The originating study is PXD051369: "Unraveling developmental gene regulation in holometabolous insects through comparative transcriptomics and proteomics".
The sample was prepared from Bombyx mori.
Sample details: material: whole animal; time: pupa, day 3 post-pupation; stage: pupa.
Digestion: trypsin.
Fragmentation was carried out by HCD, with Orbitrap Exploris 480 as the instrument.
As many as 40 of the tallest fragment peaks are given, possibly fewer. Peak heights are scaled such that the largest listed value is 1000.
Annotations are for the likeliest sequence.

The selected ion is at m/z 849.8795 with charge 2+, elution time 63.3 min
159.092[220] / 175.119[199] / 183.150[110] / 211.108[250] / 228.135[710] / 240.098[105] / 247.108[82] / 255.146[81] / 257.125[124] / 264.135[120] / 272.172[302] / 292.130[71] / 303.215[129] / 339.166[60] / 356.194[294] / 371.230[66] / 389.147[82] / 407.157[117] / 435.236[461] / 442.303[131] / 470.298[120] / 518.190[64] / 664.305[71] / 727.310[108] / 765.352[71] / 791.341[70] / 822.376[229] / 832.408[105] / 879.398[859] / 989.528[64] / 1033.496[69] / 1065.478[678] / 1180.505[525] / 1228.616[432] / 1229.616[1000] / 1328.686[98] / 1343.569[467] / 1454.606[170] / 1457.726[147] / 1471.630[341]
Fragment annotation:
  159.092 immonium W
  175.119 y1
  211.108 b2-NH3
  228.135 b2
  255.146 y2-NH3
  257.125 int. QQ
  264.135 int. QY-CO
  272.172 y2
  292.130 int. QY
  339.166 b3-NH3
  356.194 b3
  407.157 int. QYD
  435.236 y3
  664.305 y5
  727.310 y12-H2O++
  765.352 y6
  791.341 y13-H2O++
  822.376 y7
  879.398 y8
  1065.478 y9
  1180.505 y10
  1343.569 y11
  1454.606 y12-NH3
  1471.630 y12
Peptide: VQQYDWGGTNDYPR, probability 99%
Mods: none | Formula: C75H103N21O25 | Precursor mass error: +0.6 ppm | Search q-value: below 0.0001 | Source protein: Sarcosine dehydrogenase, mitochondrial (A0A8R2AUL4) | Taxon: Bombyx mori | Order not fixed by the main ion series: V1-Q2, N10-D11